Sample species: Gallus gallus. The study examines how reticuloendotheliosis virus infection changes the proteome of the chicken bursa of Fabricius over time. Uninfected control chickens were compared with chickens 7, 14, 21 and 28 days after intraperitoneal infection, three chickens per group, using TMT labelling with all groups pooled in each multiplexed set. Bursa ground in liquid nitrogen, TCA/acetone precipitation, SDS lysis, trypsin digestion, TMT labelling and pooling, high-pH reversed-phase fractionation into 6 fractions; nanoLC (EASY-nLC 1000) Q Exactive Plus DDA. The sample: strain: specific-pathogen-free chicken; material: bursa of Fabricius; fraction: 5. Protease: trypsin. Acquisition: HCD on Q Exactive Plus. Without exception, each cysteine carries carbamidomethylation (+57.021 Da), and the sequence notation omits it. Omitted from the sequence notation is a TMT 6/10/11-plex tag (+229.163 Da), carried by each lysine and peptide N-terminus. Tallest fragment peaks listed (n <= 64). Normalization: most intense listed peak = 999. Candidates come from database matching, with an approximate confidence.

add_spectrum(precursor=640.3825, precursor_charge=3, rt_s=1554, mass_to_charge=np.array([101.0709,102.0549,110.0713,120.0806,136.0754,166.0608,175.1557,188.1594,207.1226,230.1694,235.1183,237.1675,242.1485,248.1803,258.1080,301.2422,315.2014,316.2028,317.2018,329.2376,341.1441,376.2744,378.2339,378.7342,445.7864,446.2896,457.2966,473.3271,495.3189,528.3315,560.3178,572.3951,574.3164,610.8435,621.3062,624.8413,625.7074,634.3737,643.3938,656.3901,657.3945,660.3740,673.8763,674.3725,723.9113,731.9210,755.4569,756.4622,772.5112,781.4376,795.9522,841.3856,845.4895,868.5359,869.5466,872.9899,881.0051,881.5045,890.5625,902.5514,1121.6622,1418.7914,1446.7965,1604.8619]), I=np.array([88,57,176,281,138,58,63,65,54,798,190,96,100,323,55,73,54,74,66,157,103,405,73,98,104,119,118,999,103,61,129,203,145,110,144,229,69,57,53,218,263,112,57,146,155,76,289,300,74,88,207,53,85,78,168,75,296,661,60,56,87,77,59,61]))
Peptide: VQAQVIQETVVPK plus a sodium ion in place of a proton (+21.982 Da), site not determined [90%]
Peak annotations:
y2	473.3271
intact tag	230.1694
y1	376.2744
b5	755.4569
b4	656.3901
y12^2	795.9522
y3	572.3951
b1	329.2376
b2	457.2966
y2^2	237.1675
immonium Q	101.0709
b6	868.5359
y11^2	731.9210
y5	772.5112
a1	301.2422
b3	528.3315
b11	1446.7965
p-H2O^3	634.3737